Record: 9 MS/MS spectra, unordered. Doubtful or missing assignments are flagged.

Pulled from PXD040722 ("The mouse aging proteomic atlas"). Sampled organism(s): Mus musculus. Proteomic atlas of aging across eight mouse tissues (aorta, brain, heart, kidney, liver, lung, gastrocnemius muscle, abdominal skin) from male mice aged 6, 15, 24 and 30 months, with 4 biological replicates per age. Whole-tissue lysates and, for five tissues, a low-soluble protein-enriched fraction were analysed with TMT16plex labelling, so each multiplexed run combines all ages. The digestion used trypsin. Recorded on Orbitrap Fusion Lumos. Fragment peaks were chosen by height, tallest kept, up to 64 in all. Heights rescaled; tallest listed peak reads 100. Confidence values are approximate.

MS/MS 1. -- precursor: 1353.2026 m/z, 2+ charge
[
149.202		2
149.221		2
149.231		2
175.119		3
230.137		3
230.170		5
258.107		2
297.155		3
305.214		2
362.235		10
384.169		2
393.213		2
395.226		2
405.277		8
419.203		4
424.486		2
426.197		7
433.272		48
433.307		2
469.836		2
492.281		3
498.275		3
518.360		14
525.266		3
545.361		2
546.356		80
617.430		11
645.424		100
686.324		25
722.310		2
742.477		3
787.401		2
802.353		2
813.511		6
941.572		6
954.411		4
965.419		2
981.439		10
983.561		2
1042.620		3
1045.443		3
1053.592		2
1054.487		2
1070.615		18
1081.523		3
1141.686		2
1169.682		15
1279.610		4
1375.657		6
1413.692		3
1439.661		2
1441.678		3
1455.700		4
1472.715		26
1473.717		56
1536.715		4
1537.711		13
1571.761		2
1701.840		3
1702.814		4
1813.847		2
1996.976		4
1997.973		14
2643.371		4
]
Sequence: (+304.21)-GAIVPAQEVPPPTVPM(+15.99)DYSW(+3.99)AR - 75%; or (+304.21)-GAIVPAQEVPPPTVP(+15.99)MDYSW(+3.99)AR - 10%
The fragments leave the site open.
Protein match: ATP-citrate synthase (Acly, Q91V92)
Ions assigned (best match): 175.119 -> y(1), 258.107 -> int. QE, 297.155 -> int. PAQ, 305.214 -> cleaved tag, 362.235 -> b(1), 393.213 -> int. PPPT, 395.226 -> int. PPTV, 405.277 -> a(2), 419.203 -> y(3)-NH3, 426.197 -> int. PAQE, 433.272 -> b(2), 492.281 -> int. PPPTV, 518.360 -> a(3), 525.266 -> int. PAQEV, 546.356 -> b(3), 617.430 -> a(4), 645.424 -> b(4), 686.324 -> y(5), 742.477 -> b(5), 813.511 -> b(6), 941.572 -> b(7), 981.439 -> y(8)-CH4SO, 1042.620 -> a(8), 1045.443 -> y(8), 1053.592 -> b(8)-NH3, 1070.615 -> b(8), 1141.686 -> a(9), 1169.682 -> b(9), 1375.657 -> y(12)-CH4SO, 1439.661 -> y(12), 1472.715 -> y(13)-CH4SO, 1536.715 -> y(13), 1996.976 -> y(18)-CH4SO

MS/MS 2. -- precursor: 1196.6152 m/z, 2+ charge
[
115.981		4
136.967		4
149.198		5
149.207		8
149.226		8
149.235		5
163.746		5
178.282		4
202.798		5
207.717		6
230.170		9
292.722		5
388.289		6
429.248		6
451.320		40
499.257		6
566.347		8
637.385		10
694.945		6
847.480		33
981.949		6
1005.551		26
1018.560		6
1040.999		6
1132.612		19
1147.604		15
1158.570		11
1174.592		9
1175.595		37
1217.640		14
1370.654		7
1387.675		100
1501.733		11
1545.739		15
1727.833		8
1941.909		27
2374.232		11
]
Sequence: (+304.21)-QREEQAEPDGTE(-18.01)VADK(+304.21) - 40%
Ions assigned: 451.320 -> y(1), 566.347 -> y(2), 637.385 -> y(3), 847.480 -> y(5), 1005.551 -> y(7), 1147.604 -> a(7), 1158.570 -> b(7)-NH3, 1175.595 -> b(7), 1217.640 -> y(9), 1370.654 -> b(9)-NH3, 1387.675 -> b(9), 1545.739 -> b(11), 1941.909 -> b(15)

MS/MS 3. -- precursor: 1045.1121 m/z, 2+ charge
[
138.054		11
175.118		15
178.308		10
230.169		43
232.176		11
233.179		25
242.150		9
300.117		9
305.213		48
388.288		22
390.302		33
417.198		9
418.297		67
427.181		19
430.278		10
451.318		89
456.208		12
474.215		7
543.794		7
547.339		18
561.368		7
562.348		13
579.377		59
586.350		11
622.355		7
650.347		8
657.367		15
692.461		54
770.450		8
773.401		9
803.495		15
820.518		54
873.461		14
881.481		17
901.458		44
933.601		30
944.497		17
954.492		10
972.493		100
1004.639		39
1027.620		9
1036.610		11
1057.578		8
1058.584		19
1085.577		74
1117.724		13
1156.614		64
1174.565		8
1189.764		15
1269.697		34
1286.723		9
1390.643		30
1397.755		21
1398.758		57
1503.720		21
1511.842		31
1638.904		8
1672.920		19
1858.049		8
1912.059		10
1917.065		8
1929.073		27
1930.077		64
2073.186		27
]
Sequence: (+304.21)-IED(-18.01)EQALALQLQK(+304.21) - 45%; or (+304.21)-IEDE(-18.01)QALALQLQK(+304.21) - 45%
The fragments leave the site open.
Protein match: Myosin-6 (Myh6, Q02566)
Ions assigned (best match): 242.150 -> int. LQ, 305.213 -> cleaved tag, 390.302 -> a(1), 418.297 -> b(1), 451.318 -> y(1), 547.339 -> b(2), 561.368 -> y(2)-H2O, 562.348 -> y(2)-NH3, 579.377 -> y(2), 692.461 -> y(3), 773.401 -> b(4), 803.495 -> y(4)-NH3, 820.518 -> y(4), 873.461 -> a(5), 901.458 -> b(5), 933.601 -> y(5), 944.497 -> a(6), 972.493 -> b(6), 1004.639 -> y(6), 1057.578 -> a(7), 1085.577 -> b(7), 1117.724 -> y(7), 1156.614 -> b(8), 1269.697 -> b(9), 1397.755 -> b(10), 1638.904 -> b(12)

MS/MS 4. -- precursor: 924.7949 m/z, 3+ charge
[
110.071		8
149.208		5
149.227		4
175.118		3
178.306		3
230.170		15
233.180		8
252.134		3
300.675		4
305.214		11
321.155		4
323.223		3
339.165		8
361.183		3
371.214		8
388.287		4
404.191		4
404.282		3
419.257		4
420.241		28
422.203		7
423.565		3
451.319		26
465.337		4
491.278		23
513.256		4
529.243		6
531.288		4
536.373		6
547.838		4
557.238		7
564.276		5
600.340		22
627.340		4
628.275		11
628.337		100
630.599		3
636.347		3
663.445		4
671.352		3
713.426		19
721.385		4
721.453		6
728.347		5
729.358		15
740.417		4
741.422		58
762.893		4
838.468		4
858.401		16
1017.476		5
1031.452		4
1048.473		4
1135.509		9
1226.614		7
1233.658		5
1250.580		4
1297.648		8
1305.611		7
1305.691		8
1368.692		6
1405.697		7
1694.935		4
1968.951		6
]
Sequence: [+304.2071]-DAHLPP[+15.9949]GSMAAVGLSW[+3.9949]EEC[+45.9877]K[+304.2071] - 35%; or [+304.2071]-DAHLPPGSM[+15.9949]AAVGLSW[+3.9949]EEC[+45.9877]K[+304.2071] - 5%
The fragments leave the site open.
Ions assigned (best match): 110.071 -> H immonium, 305.214 -> cleaved tag, 371.214 -> b(4)++, 420.241 -> b(1), 451.319 -> y(1), 491.278 -> b(2), 557.238 -> int. PP[+15.9949]GSMA, 600.340 -> a(3), 628.337 -> b(3), 713.426 -> a(4), 729.358 -> y(3), 741.422 -> b(4), 762.893 -> b(13)++, 838.468 -> b(5), 858.401 -> y(4), 1031.452 -> y(5)-NH3, 1048.473 -> y(5), 1135.509 -> y(6), 1226.614 -> b(9), 1297.648 -> b(10), 1305.611 -> y(8), 1368.692 -> b(11)

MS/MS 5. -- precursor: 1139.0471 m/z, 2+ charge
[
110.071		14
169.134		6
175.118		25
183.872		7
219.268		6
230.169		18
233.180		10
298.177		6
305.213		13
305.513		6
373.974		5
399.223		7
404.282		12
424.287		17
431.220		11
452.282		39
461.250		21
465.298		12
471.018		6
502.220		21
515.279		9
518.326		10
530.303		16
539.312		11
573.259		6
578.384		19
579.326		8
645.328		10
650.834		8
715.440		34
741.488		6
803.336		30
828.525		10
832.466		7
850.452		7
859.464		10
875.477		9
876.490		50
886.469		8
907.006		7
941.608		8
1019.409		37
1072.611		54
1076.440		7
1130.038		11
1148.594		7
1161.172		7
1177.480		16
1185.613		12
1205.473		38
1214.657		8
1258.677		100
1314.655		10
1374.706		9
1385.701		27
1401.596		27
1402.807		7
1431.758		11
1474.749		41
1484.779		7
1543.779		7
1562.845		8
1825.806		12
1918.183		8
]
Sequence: [+304.2071]-FSC[+45.9877]DTDGEPVPTVTW[+3.9949]LR - 40%
Ions assigned: 175.118 -> y(1), 298.177 -> int. VPT, 305.213 -> cleaved tag, 399.223 -> int. PTVT, 424.287 -> a(1), 452.282 -> b(1), 461.250 -> y(3)-NH3, 539.312 -> b(2), 579.326 -> y(4), 803.336 -> b(4), 859.464 -> y(7)-NH3, 876.490 -> y(7), 1019.409 -> b(6), 1072.611 -> y(9), 1076.440 -> b(7), 1130.038 -> p-H2O++, 1177.480 -> a(8), 1205.473 -> b(8), 1258.677 -> y(11), 1401.596 -> b(10), 1474.749 -> y(13), 1825.806 -> y(16)

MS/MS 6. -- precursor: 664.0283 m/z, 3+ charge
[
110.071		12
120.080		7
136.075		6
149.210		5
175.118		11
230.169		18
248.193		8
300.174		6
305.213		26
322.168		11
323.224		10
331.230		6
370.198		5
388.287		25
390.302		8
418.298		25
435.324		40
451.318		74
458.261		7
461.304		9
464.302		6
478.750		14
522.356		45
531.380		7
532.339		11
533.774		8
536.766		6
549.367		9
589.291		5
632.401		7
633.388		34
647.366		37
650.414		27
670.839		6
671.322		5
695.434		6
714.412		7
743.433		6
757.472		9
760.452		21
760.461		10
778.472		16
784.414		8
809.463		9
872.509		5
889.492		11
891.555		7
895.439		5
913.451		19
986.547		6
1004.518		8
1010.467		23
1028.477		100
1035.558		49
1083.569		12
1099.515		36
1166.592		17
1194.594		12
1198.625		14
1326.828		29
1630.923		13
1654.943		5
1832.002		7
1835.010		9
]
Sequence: (+304.21)-LNDLEDALQQAK(+304.21) and an aluminium ion in place of three protons (+23.958 Da), position not fixed by the fragments - 90%
Protein match: Keratin, type II cytoskeletal 1 (KRT1, P04264)
Ions assigned: 305.213 -> cleaved tag, 390.302 -> a(1), 418.298 -> b(1), 451.318 -> y(1), 522.356 -> y(2), 532.339 -> b(2), 632.401 -> y(3)-H2O, 633.388 -> y(3)-NH3, 647.366 -> b(3), 650.414 -> y(3), 760.452 -> b(4), 760.461 -> y(4)-H2O, 778.472 -> y(4), 891.555 -> y(5), 895.439 -> b(5)-H2O, 913.451 -> b(5), 1010.467 -> b(6)-H2O, 1028.477 -> b(6), 1099.515 -> b(7), 1194.594 -> b(8)-H2O

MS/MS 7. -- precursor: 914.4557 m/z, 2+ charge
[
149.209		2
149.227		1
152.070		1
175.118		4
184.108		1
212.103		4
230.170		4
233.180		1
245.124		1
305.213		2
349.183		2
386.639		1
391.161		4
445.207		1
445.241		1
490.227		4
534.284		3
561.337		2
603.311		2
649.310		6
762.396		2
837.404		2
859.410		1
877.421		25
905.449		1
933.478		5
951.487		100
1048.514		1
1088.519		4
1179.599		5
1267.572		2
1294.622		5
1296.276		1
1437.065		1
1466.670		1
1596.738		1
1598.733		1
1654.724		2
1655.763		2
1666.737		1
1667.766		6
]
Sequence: (+304.21)-GGDDLDP(+15.99)NYVLSSR - 40%
Ions assigned: 175.118 -> y(1), 245.124 -> y(2)-NH3, 305.213 -> cleaved tag, 349.183 -> y(3), 391.161 -> int. P(+15.99)NY, 445.241 -> y(4)-NH3, 490.227 -> int. P(+15.99)NYV, 534.284 -> b(3), 561.337 -> y(5), 603.311 -> int. P(+15.99)NYVL, 649.310 -> b(4), 762.396 -> b(5), 859.410 -> b(6)-H2O, 877.421 -> b(6), 905.449 -> p-H2O++, 933.478 -> y(8)-H2O, 951.487 -> y(8), 1048.514 -> y(9)-H2O, 1179.599 -> y(10), 1267.572 -> b(9), 1294.622 -> y(11), 1466.670 -> y(13)

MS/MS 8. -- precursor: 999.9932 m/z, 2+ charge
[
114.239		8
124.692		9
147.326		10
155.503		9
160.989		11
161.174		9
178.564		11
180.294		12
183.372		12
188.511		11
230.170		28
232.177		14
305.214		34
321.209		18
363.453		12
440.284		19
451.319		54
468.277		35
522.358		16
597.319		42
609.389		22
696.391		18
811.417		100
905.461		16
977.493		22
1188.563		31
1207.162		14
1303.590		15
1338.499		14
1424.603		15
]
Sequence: [+304.2071]-YQ[+0.9840]VDPDAC[+45.9877]FSAK[+304.2071] - 90%
Protein match: Non-selective voltage-gated ion channel VDAC1 (Vdac1, Q60932)
Ions assigned: 305.214 -> cleaved tag, 440.284 -> a(1), 451.319 -> y(1), 468.277 -> b(1), 522.358 -> y(2), 597.319 -> b(2), 609.389 -> y(3), 696.391 -> b(3), 811.417 -> b(4), 905.461 -> y(5), 1188.563 -> y(8), 1303.590 -> y(9)

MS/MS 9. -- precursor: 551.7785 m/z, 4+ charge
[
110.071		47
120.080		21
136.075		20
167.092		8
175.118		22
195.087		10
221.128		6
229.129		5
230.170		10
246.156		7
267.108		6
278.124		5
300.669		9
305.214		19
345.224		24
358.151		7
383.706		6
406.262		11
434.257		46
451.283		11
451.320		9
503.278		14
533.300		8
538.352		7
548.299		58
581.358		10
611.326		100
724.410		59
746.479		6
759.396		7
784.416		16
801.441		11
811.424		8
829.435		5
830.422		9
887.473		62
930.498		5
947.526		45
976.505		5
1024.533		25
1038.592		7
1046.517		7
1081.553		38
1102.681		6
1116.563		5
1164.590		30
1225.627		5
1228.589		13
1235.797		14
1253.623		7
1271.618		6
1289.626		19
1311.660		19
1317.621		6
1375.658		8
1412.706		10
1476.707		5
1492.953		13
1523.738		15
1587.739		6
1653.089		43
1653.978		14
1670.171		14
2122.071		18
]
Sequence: (+304.21)-ENPT(-18.01)TFM(+15.99)GHYLHEVAR - 65%; or (+304.21)-ENPTT(-18.01)FM(+15.99)GHYLHEVAR - 25%
The fragments leave the site open.
Protein match: Albumin (Alb, P07724)
Ions assigned (best match): 110.071 -> H immonium, 120.080 -> F immonium, 136.075 -> Y immonium, 167.092 -> int. GH-CO, 175.118 -> y(1), 195.087 -> int. GH, 229.129 -> y(2)-NH3, 246.156 -> y(2), 267.108 -> int. HE, 305.214 -> cleaved tag, 345.224 -> y(3), 358.151 -> int. GHY, 406.262 -> a(1), 434.257 -> b(1), 548.299 -> b(2), 611.326 -> y(5), 724.410 -> y(6), 801.441 -> a(5), 811.424 -> b(5)-H2O, 829.435 -> b(5), 887.473 -> y(7), 976.505 -> b(6), 1024.533 -> y(8), 1081.553 -> y(9), 1116.563 -> b(8)-CH4SO, 1164.590 -> y(10)-CH4SO, 1228.589 -> y(10), 1253.623 -> b(9)-CH4SO, 1289.626 -> a(9), 1311.660 -> y(11)-CH4SO, 1317.621 -> b(9), 1375.658 -> y(11), 1412.706 -> y(12)-CH4SO, 1476.707 -> y(12)